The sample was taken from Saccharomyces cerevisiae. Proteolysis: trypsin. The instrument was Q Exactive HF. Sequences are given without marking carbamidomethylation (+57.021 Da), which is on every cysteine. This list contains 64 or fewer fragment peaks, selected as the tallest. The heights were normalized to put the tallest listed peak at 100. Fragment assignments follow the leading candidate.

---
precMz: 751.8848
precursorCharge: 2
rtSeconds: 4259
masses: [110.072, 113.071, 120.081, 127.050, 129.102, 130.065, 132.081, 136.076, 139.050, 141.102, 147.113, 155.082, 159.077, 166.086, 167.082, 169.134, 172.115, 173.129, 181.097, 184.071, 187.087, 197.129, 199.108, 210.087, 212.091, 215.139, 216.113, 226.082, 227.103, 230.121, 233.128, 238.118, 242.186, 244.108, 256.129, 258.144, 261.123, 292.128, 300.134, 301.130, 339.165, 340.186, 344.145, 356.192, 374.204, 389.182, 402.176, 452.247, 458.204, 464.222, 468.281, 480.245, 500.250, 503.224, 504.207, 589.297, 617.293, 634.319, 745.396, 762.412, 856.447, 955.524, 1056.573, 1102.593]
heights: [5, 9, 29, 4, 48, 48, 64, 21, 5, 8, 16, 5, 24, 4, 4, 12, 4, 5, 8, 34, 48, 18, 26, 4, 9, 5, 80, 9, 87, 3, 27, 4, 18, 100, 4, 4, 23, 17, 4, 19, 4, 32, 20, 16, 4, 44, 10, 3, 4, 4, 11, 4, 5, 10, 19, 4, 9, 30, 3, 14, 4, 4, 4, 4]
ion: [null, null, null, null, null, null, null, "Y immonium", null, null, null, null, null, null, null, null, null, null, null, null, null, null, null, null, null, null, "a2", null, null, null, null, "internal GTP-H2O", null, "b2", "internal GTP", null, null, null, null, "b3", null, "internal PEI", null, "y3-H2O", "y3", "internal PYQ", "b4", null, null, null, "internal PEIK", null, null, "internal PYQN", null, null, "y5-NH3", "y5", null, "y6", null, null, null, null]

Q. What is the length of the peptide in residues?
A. The peptide has 13 residues.

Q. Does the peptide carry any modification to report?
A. No reportable modification.

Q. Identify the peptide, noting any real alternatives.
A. GWGTPEIKPYQNL
Confidence: 99%